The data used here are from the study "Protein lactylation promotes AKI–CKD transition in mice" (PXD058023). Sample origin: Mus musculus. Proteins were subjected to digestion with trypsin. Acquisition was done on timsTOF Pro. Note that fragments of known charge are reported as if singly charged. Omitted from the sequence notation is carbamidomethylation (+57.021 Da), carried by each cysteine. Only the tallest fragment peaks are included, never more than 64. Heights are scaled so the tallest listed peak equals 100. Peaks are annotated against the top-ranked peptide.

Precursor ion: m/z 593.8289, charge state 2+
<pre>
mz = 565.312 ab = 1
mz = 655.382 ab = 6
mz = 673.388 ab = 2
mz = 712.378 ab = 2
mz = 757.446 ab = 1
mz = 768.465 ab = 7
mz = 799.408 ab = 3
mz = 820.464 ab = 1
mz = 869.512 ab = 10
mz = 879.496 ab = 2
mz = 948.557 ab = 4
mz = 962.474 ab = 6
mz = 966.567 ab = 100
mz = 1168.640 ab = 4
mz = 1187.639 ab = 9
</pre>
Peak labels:
655.38,y4
768.47,y5 +I
869.51,y6 +T
966.57,y7 +P
565.31,y8++ +Y
948.56,y7-H2O
673.39,internal PTIK[hydroxyisobutyryl]F
820.46,internal PTIK[hydroxyisobutyryl]FF
Candidates, best first: {"GYPTIK[hydroxyisobutyryl]FFK": "65%", "GYPTLK[hydroxyisobutyryl]FFK": "15%"}
I/L variants: identical fragment masses.